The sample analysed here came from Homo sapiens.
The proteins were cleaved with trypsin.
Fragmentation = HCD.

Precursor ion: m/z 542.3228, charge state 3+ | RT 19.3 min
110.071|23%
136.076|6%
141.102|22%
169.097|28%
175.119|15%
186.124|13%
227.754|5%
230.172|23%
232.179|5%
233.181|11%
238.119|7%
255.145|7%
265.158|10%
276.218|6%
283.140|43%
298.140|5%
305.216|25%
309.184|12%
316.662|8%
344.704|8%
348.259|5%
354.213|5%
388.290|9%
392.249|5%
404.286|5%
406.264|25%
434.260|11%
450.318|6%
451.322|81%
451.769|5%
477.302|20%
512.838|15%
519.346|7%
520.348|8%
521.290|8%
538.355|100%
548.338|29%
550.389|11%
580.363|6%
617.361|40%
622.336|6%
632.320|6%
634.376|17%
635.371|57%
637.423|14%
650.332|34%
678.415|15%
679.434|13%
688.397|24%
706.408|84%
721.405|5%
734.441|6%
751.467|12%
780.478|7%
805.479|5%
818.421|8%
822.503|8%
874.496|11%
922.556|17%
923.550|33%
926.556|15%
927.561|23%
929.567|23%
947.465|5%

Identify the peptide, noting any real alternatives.
#1 [TMTpro]-TAASAPANVSK[TMTpro] 99%

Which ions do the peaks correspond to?
internal-AP-CO (141.10); internal-AP (169.10); internal-PAN (283.14); intact tag (305.22); b1+ (406.26); y1+ (451.32); y6-NH3++ (451.77); b2+ (477.30); a3+ (520.35); y2+ (538.36); b3+ (548.34); b4-H2O+ (617.36); b4+ (635.37); y3+ (637.42); a5+ (678.42); b5-H2O+ (688.40); b5+ (706.41); y4-NH3+ (734.44); y4+ (751.47); y5-NH3+ (805.48); y5+ (822.50); b7+ (874.50)
Further peaks fit a co-eluting peptide: [TMTpro]-ESEPAEEVK[TMTpro]/3 at m/z 542.64, with b2+ (521.29); y2+ (550.39); b3+ (650.33); y3+ (679.43); b5+ (818.42); b6+ (947.47)